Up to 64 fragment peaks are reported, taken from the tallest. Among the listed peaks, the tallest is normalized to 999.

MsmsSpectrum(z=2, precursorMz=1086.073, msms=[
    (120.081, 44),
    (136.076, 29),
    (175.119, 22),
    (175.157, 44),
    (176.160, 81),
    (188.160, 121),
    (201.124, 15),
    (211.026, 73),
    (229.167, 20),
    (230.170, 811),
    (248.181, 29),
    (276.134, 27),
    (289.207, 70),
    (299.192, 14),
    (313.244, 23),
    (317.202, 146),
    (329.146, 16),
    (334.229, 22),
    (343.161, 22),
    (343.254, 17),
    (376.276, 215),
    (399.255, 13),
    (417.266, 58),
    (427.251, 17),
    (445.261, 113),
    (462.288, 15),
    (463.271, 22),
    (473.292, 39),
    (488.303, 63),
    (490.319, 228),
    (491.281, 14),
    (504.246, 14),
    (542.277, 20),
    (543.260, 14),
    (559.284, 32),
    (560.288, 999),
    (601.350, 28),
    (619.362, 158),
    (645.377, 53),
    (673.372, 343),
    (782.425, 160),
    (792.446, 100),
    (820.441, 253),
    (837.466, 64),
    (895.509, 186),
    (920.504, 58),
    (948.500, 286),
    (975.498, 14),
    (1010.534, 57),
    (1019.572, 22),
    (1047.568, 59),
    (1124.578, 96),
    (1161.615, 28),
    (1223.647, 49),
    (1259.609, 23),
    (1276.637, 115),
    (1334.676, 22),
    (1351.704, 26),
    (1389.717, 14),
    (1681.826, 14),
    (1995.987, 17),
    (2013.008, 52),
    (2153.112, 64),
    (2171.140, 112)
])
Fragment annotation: 376.276 y1+ +K[TMT6plex]; 490.319 y2+ +N; 619.362 y3+ +E; 782.425 y4+ +Y; 895.509 y5+ +L; 1010.534 y6+ +D; 1124.578 y7+ +N; 1223.647 y8+ +V; 1351.704 y9+ +Q; 317.202 b1+ +[TMT6plex]-S; 445.261 b2+ +Q; 560.288 b3+ +D; 673.372 b4+ +L; 820.441 b5+ +F; 948.500 b6+ +Q; 1047.568 b7+ +V; 1161.615 b8+ +N; 1276.637 b9+ +D; 1389.717 b10+ +L; 1681.826 b12+ +YE; 473.292 y2-NH3+; 601.350 y3-H2O+; 1334.676 y9-NH3+; 427.251 b2-H2O+; 542.277 b3-H2O+; 543.260 b3-NH3+; 1259.609 b9-NH3+; 289.207 a1+; 417.266 a2+; 645.377 a4+; 792.446 a5+; 920.504 a6+; 1019.572 a7+; 2171.140 p+; 276.134 internal FQ; 329.146 internal VND; 343.161 internal NDL; 504.246 internal QDLF; 120.081 immonium F; 136.076 immonium Y; 230.170 cleaved tag
Sequence: [TMT6plex]-SQDLFQVNDLYENK[TMT6plex]
Est. probability: 99%
Close rivals: none close
Share of listed intensity explained: 86%
Bond coverage: 13 of 13
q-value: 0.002

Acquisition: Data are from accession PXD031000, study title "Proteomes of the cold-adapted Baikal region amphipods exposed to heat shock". The digestion used trypsin. The data come from Q Exactive. Fragments with a clear isotope pattern were recalculated as singly charged ions.